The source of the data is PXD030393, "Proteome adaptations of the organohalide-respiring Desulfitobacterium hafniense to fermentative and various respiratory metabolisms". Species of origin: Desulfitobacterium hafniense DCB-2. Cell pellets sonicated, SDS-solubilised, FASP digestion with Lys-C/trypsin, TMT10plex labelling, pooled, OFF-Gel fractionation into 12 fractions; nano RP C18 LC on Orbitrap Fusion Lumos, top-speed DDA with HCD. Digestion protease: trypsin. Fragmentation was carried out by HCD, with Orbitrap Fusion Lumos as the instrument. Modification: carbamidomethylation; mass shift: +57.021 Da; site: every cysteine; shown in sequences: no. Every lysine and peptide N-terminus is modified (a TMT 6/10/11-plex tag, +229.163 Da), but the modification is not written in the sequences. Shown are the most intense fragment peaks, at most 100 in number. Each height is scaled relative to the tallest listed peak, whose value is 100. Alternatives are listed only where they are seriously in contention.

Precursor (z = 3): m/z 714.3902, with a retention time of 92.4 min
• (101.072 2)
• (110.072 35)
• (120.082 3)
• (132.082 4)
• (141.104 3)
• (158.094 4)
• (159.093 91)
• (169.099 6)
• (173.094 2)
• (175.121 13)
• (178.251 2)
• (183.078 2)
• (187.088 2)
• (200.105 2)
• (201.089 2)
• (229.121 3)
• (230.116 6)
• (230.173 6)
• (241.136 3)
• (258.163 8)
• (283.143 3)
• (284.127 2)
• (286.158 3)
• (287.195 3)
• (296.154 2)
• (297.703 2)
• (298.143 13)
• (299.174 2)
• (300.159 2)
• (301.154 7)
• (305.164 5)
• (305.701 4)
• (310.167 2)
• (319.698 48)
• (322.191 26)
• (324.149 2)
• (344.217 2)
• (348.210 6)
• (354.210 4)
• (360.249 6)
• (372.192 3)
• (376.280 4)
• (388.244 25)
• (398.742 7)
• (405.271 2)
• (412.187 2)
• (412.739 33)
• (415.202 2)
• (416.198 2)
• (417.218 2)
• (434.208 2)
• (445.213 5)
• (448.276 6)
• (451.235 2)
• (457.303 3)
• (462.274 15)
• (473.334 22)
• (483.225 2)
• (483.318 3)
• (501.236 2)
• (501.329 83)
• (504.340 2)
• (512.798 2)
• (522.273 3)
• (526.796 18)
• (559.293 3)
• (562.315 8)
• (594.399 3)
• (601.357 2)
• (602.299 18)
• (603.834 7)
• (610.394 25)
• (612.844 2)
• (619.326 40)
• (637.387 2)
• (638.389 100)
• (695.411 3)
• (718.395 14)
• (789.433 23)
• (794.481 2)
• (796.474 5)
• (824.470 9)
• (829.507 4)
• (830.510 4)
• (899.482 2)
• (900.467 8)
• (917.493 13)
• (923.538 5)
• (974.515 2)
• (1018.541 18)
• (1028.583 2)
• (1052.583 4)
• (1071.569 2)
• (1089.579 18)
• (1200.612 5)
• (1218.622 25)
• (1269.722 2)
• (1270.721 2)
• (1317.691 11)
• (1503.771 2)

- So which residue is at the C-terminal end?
  R = arginine.

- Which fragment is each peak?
  101.072 imm Q; 110.072 imm H; 120.082 imm F; 141.104 int(PA-CO); 158.094 y1-NH3; 159.093 imm W; 169.099 int(PA); 173.094 int(AT); 175.121 y1; 183.078 int(EA-H2O); 200.105 int(QA); 201.089 int(EA); 229.121 int(VE); 230.116 int(TQ); 230.173 cleaved tag; 258.163 int(WV-CO); 283.143 int(ATQ-H2O); 286.158 int(WV); 287.195 b1; 296.154 int(HW-CO); 298.143 int(PAE); 299.174 int(QAV); 300.159 int(VEA); 301.154 int(ATQ); 305.164 y2-NH3; 310.167 y5(2+); 319.698 b4(2+); 322.191 y2; 324.149 int(HW); 360.249 a2; 372.192 int(ATQA); 388.244 b2; 412.739 b5(2+); 415.202 int(WVE); 434.208 y3-NH3; 445.213 int(PAEF); 451.235 y3; 462.274 b6(2+); 473.334 a3; 483.318 b3-H2O; 501.329 b3; 522.273 y4; 526.796 b7(2+); 562.315 b8(2+); 602.299 y5-NH3; 603.834 b9-H2O(2+); 610.394 a4; 612.844 b9(2+); 619.326 y5; 638.389 b4; 718.395 y6; 789.433 y7; 796.474 a5; 824.470 b5; 899.482 y8-H2O; 900.467 y8-NH3; 917.493 y8; 923.538 b6; 1018.541 y9; 1052.583 b7; 1071.569 y10-H2O; 1089.579 y10; 1200.612 y11-H2O; 1218.622 y11; 1317.691 y12; 1503.771 y13

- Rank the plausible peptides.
  GTIHWVEATQAVPAEFR [99%]